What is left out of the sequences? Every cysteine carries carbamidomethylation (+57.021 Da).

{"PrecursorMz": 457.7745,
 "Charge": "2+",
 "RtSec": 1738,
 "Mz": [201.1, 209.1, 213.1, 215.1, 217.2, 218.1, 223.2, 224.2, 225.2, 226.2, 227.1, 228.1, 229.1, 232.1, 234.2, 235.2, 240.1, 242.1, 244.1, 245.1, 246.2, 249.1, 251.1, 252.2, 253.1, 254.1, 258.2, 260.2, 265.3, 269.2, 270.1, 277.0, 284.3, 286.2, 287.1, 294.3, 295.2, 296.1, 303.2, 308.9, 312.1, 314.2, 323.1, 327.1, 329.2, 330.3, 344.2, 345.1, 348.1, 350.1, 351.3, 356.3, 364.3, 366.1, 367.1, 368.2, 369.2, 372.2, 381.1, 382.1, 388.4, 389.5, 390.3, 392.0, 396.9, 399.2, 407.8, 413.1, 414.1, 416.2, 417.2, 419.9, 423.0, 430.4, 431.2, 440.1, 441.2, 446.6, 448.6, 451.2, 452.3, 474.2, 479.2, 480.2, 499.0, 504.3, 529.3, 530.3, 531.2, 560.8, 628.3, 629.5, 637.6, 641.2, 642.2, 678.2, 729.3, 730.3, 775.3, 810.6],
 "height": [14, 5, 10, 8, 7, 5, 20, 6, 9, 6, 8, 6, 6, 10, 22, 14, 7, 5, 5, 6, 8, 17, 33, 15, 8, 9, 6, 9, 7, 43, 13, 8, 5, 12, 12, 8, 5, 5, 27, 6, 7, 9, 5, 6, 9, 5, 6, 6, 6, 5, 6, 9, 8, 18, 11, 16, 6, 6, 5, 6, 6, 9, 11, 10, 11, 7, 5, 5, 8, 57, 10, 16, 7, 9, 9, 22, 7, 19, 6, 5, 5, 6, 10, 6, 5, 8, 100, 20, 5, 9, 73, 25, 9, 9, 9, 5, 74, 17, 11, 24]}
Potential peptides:
* NATVILAGR	very strong
Modified residues: none
Elemental formula: C39H71N13O12
Calculated monoisotopic mass: 913.5345 Da
From protein: Polyketide synthase PksN (pksN, O31782)
Organism: Bacillus subtilis
Measured neutral mass: 913.534 Da
Matched peaks: 529.3 (y5), 729.3 (y7), 628.3 (y6), 416.2 (y4), 269.2 (b3-H2O), 303.2 (y3), 629.5 (y6 iso1), 530.3 (y5 iso1), 730.3 (y7 iso1), 368.2 (b4-H2O), 287.1 (b3), 232.1 (y2), 417.2 (y4 iso1), 215.1 (y2-NH3), 399.2 (y4-NH3)

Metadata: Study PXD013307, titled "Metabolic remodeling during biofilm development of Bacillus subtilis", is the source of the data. The analysed material came from Bacillus subtilis subsp. subtilis NCIB 3610 = ATCC 6051 = DSM 10. Recorded for this sample: strain: NCIB 3610; material: pellicle biofilm cells; time: 32 h. The protease here was trypsin. Precursors were fragmented using HCD. Expect fragment mass errors of up to 0.5 m/z.